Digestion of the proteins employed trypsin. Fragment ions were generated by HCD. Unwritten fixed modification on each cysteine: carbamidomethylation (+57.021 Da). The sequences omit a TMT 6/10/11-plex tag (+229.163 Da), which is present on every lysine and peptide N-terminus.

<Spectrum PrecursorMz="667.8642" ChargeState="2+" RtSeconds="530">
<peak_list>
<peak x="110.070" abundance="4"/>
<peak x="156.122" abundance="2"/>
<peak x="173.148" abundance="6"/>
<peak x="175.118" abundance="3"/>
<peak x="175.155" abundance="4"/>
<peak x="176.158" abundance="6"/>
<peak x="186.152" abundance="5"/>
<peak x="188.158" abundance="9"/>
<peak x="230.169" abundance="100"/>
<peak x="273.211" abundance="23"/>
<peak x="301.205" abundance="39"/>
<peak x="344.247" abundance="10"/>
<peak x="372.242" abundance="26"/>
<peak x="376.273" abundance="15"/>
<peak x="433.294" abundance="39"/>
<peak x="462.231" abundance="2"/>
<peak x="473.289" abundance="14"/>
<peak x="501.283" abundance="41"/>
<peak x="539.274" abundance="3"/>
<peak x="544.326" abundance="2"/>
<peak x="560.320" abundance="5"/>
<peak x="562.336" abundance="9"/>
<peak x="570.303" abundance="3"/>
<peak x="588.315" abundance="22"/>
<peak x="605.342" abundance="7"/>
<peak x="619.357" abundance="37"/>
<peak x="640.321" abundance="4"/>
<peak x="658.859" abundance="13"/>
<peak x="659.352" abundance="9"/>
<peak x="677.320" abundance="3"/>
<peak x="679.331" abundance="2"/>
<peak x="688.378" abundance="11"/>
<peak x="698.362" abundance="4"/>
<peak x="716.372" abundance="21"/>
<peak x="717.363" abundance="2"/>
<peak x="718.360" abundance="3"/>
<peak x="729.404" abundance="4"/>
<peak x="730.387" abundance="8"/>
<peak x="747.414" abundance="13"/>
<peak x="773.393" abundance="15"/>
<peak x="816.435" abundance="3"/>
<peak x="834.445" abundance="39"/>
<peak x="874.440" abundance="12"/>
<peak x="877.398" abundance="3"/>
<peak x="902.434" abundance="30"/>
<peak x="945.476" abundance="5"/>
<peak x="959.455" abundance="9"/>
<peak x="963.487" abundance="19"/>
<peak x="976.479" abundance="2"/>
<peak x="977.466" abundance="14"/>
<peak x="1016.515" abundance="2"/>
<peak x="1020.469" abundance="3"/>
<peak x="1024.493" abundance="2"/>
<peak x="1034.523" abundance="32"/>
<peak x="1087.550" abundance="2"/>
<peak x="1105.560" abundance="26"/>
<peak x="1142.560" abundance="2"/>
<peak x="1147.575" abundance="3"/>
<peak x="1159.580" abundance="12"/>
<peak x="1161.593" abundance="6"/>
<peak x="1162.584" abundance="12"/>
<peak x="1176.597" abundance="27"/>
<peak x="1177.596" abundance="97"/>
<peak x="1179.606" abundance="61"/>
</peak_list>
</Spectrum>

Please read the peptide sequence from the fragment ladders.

The precursor, m/z 667.8642 with charge state 2+, has neutral mass 1333.714 Da.

For the y series, read from the C-terminus and start from water plus a proton (19.018):
y1 376.273: +357.255 = K(+229.16)
y2 433.294: +57.021 = G
y3 562.336: +129.042 = E
y4 619.357: +57.021 = G
y5 747.414: +128.057 = Q
y6 834.445: +87.031 = S
y7 963.487: +129.042 = E
y8 1034.523: +71.036 = A
Beyond the last y ion, up to the whole peptide (MH+): 300.20 = A with the terminal +229.16

b series (read from the N-terminus; start 1.007, a proton):
b1 301.205: +300.198 = A with the terminal +229.16
b2 372.242: +71.037 = A
b3 501.283: +129.041 = E
b4 588.315: +87.032 = S
b5 716.372: +128.057 = Q
b6 773.393: +57.021 = G
b7 902.434: +129.041 = E
b8 959.455: +57.021 = G
The whole peptide (MH+ - H2O) lies 357.26 above the last b ion, matching K(+229.16)

The peptide comes out as AAESQGEGK, calculated mass 1333.724 Da.

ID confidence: confident, 99%
Explained peaks:
  230.17 intact tag
  273.21 a1
  301.21 b1
  344.25 a2
  372.24 b2
  376.27 y1
  433.29 y2
  473.29 a3
  501.28 b3
  544.33 y3-H2O
  560.32 a4
  562.34 y3
  570.30 b4-H2O
  588.32 b4
  619.36 y4
  658.86 precursor-H2O++
  659.35 precursor-NH3++
  688.38 a5
  698.36 b5-H2O
  716.37 b5
  729.40 y5-H2O
  730.39 y5-NH3
  747.41 y5
  773.39 b6
  816.44 y6-H2O
  834.45 y6
  874.44 a7
  902.43 b7
  945.48 y7-H2O
  959.46 b8
  963.49 y7
  1016.52 y8-H2O
  1034.52 y8